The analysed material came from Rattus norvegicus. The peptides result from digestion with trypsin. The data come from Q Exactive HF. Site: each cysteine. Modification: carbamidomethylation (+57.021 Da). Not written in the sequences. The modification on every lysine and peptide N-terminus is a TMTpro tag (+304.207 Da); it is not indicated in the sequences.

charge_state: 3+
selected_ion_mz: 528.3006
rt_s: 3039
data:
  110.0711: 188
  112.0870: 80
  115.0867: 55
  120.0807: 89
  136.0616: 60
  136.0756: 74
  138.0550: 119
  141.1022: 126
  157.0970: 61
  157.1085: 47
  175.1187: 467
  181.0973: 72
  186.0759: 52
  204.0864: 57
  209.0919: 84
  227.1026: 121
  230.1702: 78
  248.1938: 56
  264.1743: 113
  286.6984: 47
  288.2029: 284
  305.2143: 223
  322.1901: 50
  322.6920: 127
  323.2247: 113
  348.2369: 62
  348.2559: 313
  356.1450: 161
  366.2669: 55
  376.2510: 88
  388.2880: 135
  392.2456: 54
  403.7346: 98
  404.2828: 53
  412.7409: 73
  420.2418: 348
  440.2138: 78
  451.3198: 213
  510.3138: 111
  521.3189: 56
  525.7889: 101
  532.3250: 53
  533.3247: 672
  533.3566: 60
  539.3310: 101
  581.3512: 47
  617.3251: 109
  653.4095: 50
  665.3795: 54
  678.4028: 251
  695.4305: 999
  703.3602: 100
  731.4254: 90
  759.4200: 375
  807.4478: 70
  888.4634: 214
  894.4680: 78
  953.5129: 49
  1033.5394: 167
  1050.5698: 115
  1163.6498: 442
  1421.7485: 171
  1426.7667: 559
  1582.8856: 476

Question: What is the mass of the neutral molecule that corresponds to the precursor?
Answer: That works out to 1581.880 Da: (m/z − 1.00728) × 3.

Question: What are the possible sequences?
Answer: DLPEEPAPVRR (0.99)

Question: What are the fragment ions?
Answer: 112.09 [immonium R-NH3], 157.11 [y1-H2O], 175.12 [y1], 209.09 [int(PE-H2O)], 227.10 [int(PE)], 264.17 [y4++], 305.21 [intact tag], 356.15 [int(PEE)], 392.25 [a1], 403.73 [y7-H2O++], 412.74 [y7++], 420.24 [b1], 510.31 [y4-NH3], 521.32 [int(PAPVR)], 525.79 [y9++], 533.32 [b2], 581.35 [y5-NH3], 678.40 [y6-NH3], 695.43 [y6], 731.43 [a4], 759.42 [b4], 807.45 [y7-NH3], 888.46 [b5], 953.51 [y8], 1033.54 [y9-NH3], 1050.57 [y9], 1163.65 [y10], 1582.89 [precursor]

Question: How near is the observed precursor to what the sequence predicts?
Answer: The theoretical m/z is 528.3006, which gives an error of 0.0 ppm.